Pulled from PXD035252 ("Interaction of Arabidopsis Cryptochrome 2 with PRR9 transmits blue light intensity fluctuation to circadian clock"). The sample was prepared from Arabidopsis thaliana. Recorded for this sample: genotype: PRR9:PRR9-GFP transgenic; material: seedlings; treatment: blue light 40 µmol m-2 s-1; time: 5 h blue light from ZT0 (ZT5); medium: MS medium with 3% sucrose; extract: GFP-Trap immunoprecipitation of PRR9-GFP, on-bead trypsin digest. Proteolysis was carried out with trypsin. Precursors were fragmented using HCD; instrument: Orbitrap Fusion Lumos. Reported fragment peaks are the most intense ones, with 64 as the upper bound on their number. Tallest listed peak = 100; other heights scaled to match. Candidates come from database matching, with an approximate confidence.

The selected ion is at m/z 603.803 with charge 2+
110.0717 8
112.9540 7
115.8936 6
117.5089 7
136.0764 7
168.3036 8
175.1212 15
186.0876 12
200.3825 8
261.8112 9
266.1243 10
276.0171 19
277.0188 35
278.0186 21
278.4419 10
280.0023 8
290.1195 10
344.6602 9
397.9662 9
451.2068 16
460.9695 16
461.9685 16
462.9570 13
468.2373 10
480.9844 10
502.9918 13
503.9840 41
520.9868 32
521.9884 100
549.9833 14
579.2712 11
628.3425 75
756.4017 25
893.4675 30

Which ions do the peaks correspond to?
175.1212 -> y1 | 628.3425 -> y5 | 756.4017 -> y6 | 893.4675 -> y7 | 186.0876 -> b2 | 451.2068 -> b4 | 579.2712 -> b5 | 110.0717 -> imm(H)

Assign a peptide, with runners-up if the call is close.
1. GQQHQPEQVR 0.99